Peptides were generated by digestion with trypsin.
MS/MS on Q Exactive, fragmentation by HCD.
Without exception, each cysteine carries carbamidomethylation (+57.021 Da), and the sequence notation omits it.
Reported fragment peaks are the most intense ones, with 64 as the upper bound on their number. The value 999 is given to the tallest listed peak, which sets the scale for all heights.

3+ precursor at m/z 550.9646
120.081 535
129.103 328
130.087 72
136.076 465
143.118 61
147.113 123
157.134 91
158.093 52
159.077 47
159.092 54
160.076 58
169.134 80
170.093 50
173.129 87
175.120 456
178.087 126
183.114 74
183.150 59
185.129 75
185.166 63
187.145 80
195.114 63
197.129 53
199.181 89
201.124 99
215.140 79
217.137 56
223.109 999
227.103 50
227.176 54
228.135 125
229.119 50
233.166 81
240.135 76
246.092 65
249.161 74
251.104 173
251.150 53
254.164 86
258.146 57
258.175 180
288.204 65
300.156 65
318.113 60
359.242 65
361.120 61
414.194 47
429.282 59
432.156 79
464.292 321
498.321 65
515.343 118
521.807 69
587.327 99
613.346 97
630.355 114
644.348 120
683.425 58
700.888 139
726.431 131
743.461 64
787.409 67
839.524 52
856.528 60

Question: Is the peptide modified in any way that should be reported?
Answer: None.

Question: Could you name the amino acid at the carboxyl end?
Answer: Arginine (R).

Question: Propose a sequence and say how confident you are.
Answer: SYLNMDAIIDAIRR, 0.99

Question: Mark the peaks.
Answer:
mz,ion
175.120,y1
515.343,y4
258.175,y4^2
743.461,y6
464.292,y8^2
521.807,y9^2
587.327,y10^2
644.348,y11^2
700.888,y12^2
251.104,b2
158.093,y1-NH3
498.321,y4-NH3
613.346,y5-NH3
726.431,y6-NH3
223.109,a2
157.134,int(AI-CO)
185.129,int(AI)
199.181,int(II-CO)
201.124,int(ID-CO)
227.176,int(II)
228.135,int(LN)
229.119,int(ID)
246.092,int(NM)
300.156,int(DAI)
318.113,int(MDA)
361.120,int(NMD)
432.156,int(NMDA)
136.076,imm. Y